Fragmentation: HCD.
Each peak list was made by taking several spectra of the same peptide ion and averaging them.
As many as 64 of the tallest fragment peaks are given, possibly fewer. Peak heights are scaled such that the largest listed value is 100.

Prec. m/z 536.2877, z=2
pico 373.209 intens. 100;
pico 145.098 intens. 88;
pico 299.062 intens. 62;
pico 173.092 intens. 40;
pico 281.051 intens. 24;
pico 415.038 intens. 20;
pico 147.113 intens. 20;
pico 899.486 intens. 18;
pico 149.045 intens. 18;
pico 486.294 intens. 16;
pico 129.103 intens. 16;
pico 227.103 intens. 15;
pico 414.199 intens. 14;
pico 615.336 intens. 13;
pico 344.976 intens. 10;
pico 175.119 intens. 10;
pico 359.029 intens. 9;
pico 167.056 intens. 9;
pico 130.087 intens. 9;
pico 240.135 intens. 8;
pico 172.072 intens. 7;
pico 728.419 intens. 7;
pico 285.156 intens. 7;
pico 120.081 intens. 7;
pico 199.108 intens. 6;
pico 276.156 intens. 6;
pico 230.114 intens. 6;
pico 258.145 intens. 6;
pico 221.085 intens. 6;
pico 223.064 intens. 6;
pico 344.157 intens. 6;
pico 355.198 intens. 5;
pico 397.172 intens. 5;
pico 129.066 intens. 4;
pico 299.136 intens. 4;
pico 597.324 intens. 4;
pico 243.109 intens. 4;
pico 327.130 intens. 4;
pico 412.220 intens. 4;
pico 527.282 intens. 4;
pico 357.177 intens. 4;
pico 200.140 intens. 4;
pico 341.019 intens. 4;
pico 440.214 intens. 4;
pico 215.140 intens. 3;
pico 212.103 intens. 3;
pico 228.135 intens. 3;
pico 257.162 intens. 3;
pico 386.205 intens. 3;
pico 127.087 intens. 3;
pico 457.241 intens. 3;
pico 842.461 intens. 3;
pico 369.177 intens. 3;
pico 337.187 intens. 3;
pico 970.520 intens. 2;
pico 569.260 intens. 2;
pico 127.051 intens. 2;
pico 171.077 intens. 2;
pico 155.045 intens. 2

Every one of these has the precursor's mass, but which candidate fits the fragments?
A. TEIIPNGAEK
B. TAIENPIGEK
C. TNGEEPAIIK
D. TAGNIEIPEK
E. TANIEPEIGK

Answer D: TAGNIEIPEK. b and y ion matches: 4 for A, 5 for B, 2 for C, 13 for D and 4 for E.

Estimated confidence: 99%
Fragment matches:
m/z 147.11: y1 +K
m/z 276.16: y2 +E
m/z 373.21: y3 +P
m/z 486.29: y4 +I
m/z 615.34: y5 +E
m/z 728.42: y6 +I
m/z 842.46: y7 +N
m/z 899.49: y8 +G
m/z 970.52: y9 +A
m/z 173.09: b2 +TA
m/z 230.11: b3 +G
m/z 344.16: b4 +N
m/z 457.24: b5 +I
m/z 129.10: y1-H2O
m/z 130.09: y1-NH3
m/z 258.15: y2-H2O
m/z 355.20: y3-H2O
m/z 597.32: y5-H2O
m/z 212.10: b3-H2O
m/z 327.13: b4-NH3
m/z 440.21: b5-NH3
m/z 569.26: b6-NH3
m/z 145.10: a2
m/z 527.28: precursor-H2O(2+)
m/z 129.07: int AG
m/z 172.07: int GN
m/z 199.11: int PE-CO
m/z 200.14: int NI-CO
m/z 227.10: int PE
m/z 228.14: int NI
m/z 243.11: int AGN
m/z 285.16: int GNI
m/z 357.18: int NIE
m/z 414.20: int GNIE